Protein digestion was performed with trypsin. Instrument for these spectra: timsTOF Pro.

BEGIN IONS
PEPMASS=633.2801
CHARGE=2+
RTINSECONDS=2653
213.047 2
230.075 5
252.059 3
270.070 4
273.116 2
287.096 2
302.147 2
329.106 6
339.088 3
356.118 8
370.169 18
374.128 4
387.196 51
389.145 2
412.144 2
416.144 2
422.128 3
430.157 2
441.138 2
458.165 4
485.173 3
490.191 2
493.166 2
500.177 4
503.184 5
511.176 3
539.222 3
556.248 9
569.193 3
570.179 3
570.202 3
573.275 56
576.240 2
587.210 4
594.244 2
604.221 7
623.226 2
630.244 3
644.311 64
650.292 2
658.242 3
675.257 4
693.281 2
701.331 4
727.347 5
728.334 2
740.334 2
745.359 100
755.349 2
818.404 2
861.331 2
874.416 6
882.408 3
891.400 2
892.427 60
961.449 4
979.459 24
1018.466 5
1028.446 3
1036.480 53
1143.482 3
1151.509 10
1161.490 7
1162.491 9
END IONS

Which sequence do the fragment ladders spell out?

Charge 2+ and m/z 633.2801 put the neutral mass of the precursor at 1264.546 Da.

Take water plus a proton (19.018) as the start and read the y series from the C-terminus:
y? 387.196: +368.178 = a stretch of undetermined residues
y? 573.275: +186.079 = W
y? 644.311: +71.036 = A
y? 745.359: +101.048 = T
y? 892.427: +147.068 = F
y? 979.459: +87.032 = S
y? 1036.480: +57.021 = G
y? 1151.509: +115.029 = D
The gap from the last y ion to the whole peptide (MH+) is 114.04, which corresponds to N

Starting from a proton (1.007), the b series reads from the N-terminus:
b2 230.075: +229.068 = possibly D + N
b3 287.096: +57.021 = G
b4 374.128: +87.032 = S
b? 693.281: +319.153 = possibly R + Y

Result: NDGSFTAW<gap 368.178>, incomplete where a mass is shown.

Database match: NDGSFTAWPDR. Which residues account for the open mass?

PDR accounts for the 368.178 gap (calc. 368.181).
Calculated mass 1264.547 Da; observed 1264.546 Da.

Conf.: 0.99
Labelled peaks:
| m/z | ion |
|---|---|
| 387.196 | y3 |
| 573.275 | y4 |
| 644.311 | y5 |
| 745.359 | y6 |
| 892.427 | y7 |
| 979.459 | y8 |
| 1036.480 | y9 |
| 1151.509 | y10 |
| 230.075 | b2 |
| 287.096 | b3 |
| 374.128 | b4 |
| 693.281 | b7 |
| 273.116 | y2-NH3 |
| 370.169 | y3-NH3 |
| 556.248 | y4-NH3 |
| 727.347 | y6-H2O |
| 728.334 | y6-NH3 |
| 874.416 | y7-H2O |
| 961.449 | y8-H2O |
| 1018.466 | y9-H2O |
| 213.047 | b2-NH3 |
| 270.070 | b3-NH3 |
| 356.118 | b4-H2O |
| 503.184 | b5-H2O |